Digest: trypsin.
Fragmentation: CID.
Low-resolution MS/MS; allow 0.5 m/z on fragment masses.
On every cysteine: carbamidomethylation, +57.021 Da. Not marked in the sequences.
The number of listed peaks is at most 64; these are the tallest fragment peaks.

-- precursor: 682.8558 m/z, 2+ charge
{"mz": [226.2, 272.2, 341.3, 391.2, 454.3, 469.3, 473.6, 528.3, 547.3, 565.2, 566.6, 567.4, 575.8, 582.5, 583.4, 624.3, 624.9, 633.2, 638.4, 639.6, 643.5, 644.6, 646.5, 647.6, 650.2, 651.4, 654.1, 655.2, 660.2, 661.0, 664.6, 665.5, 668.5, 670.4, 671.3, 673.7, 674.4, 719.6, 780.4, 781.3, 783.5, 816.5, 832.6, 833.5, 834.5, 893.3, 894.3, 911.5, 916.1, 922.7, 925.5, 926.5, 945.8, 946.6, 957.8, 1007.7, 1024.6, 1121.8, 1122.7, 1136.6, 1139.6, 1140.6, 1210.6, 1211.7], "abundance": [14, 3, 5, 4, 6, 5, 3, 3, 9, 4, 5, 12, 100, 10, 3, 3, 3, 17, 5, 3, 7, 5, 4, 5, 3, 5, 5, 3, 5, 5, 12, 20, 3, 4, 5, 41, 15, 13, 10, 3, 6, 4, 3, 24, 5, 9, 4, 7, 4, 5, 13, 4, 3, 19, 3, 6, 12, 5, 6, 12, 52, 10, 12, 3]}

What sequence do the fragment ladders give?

The precursor m/z of 682.8558 at charge 2+ translates to a neutral mass of 1363.697 Da.

With water plus a proton (19.018) as the starting point, the y ladder from the C-terminus reads:
y 226.2: +207.2 = an unread stretch
y 341.3: +115.1 = D
y 454.3: +113.0 = L/I
y 582.5: +128.2 = K/Q
y 719.6: +137.1 = H
y 833.5: +113.9 = N
y 946.6: +113.1 = L/I
Delta (MH+ - last y): 418.1 = an unread stretch

Series: b; read from: N-terminus; start: a proton (1.007):
b 272.2: +271.2 = a gap consistent with D + R
b 646.5: +374.3 = an unread stretch
b 783.5: +137.0 = H
b 911.5: +128.0 = K/Q
b 1024.6: +113.1 = L/I
b 1139.6: +115.0 = D
b 1210.6: +71.0 = A
Last b ion to MH+ minus water: 136.1 = an unread stretch

The complement of y 946.6 lies 146.9 from b 272.2: F

Putting the steps together: {271.2}FLNH(K/Q)LDA{136.1}. This is not a full sequence. L stands for leucine or isoleucine, which have the same mass.

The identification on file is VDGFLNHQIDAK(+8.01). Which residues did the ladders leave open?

VDG weighs 271.117, for the gap of 271.2.
K(+8.01) weighs 136.109, for the gap of 136.1.
Calculated mass 1363.698 Da; observed 1363.697 Da.

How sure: 99%
Peaks accounted for: 226.2 = y2, 272.2 = b3, 341.3 = y3, 391.2 = a4, 454.3 = y4, 547.3 = y9^2, 575.8 = y10^2, 582.5 = y5, 583.4 = y5 isotope, 646.5 = b6, 673.7 = parent-18^2, 719.6 = y6, 783.5 = b7, 816.5 = y7-17, 833.5 = y7, 834.5 = y7 isotope, 911.5 = b8, 946.6 = y8, 1024.6 = b9, 1122.7 = b10-17, 1139.6 = b10, 1140.6 = b10 isotope, 1210.6 = b11, 1211.7 = b11 isotope